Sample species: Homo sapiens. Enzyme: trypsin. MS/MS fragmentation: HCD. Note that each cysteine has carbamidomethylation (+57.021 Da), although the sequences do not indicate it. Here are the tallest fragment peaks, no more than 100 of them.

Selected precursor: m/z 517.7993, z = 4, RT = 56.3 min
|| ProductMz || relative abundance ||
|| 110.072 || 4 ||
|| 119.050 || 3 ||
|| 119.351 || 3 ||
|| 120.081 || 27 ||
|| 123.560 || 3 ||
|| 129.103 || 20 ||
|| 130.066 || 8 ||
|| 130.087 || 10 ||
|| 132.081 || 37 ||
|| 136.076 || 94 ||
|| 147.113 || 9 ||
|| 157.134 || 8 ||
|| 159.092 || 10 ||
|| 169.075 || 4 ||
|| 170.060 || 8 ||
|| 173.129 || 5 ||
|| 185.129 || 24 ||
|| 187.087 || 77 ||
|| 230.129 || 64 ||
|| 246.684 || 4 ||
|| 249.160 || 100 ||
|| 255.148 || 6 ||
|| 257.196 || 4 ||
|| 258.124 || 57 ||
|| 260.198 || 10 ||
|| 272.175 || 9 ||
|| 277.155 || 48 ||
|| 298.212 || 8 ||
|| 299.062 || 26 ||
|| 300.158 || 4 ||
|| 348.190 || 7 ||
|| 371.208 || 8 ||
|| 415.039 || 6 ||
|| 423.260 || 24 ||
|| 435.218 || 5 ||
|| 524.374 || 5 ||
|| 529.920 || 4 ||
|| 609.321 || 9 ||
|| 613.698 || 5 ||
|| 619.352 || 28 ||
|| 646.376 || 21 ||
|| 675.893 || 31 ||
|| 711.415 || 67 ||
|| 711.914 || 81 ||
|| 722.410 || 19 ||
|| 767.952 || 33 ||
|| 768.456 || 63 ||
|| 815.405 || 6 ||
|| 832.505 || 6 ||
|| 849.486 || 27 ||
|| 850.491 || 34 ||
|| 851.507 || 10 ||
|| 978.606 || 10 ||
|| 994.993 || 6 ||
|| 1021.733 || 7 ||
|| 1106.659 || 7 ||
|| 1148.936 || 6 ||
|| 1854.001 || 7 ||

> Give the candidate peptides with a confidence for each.
AWLYLALMQKKLADYLK
Assignment confidence: confident
Lower-ranked matches: nothing close

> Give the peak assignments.
129.103,y1-H2O
130.087,y1-NH3
136.076,Imm-Y
147.113,y1
157.134,internal LA-CO
159.092,Imm-W
185.129,internal LA
230.129,a2
249.160,internal LY-CO
257.196,internal KK
258.124,b2
260.198,y2
277.155,internal LY
298.212,internal LAL
300.158,internal LAD
348.190,internal YLA
371.208,b3
423.260,y3
609.321,y5
619.352,y10²⁺
675.893,y11²⁺
711.415,y12²⁺
711.914,y12²⁺ M+1
722.410,y6
767.952,y13²⁺
849.486,y14²⁺
978.606,y8
1106.659,y9

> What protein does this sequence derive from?
RUN and FYVE domain-containing protein 1 (RUFY1, Q96T51), residues 209 to 225.

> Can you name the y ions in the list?
y1, y2, y3, y5, y6, y8, y9, y10, y11, y12, y13 and y14.

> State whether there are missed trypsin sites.
2; cleavage was missed after K10 and K11.